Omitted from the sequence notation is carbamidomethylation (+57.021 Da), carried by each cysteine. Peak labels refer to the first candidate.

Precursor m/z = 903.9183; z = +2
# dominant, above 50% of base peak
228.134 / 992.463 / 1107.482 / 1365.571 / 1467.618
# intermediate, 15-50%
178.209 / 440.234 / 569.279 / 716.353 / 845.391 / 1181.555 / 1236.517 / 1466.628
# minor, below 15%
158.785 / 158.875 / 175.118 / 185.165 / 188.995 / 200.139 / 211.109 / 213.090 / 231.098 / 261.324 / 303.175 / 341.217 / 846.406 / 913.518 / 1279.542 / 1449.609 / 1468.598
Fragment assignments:
| m/z | ion |
|---|---|
| 175.118 | y1 +R |
| 303.175 | y2 +Q |
| 440.234 | y3 +H |
| 569.279 | y4 +E |
| 716.353 | y5 +F |
| 845.391 | y6 +E |
| 992.463 | y7 +F |
| 1107.482 | y8 +D |
| 1236.517 | y9 +E |
| 1365.571 | y10 +E |
| 1466.628 | y11 +T |
| 228.134 | b2 +LN |
| 341.217 | b3 +L |
| 1449.609 | y11-NH3 |
| 211.109 | b2-NH3 |
| 200.139 | a2 |
| 231.098 | TE internal |
Interpretation: LNLTEEDFEFEHQR, probability 99%
Elemental formula: C79H115N21O28
Calculated monoisotopic mass: 1805.8220 Da
Precursor mass error: +0.0 ppm
Precursor neutral mass: 1805.822 Da
Residues whose order the peaks leave open: L1-N2

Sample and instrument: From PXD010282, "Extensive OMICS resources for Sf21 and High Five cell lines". Organisms in this study: Spodoptera frugiperda and Trichoplusia ni. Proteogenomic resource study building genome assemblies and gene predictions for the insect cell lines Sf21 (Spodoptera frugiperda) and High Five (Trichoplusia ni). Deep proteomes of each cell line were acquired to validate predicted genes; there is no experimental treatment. Sample details: strain: High Five; material: cells; extract: tryptic peptides, high pH reversed-phase prefractionated; method: MaxQuant Andromeda peak list, HCD FTMS. Proteins were cut into peptides with trypsin. Fragments with a clear isotope pattern were recalculated as singly charged ions.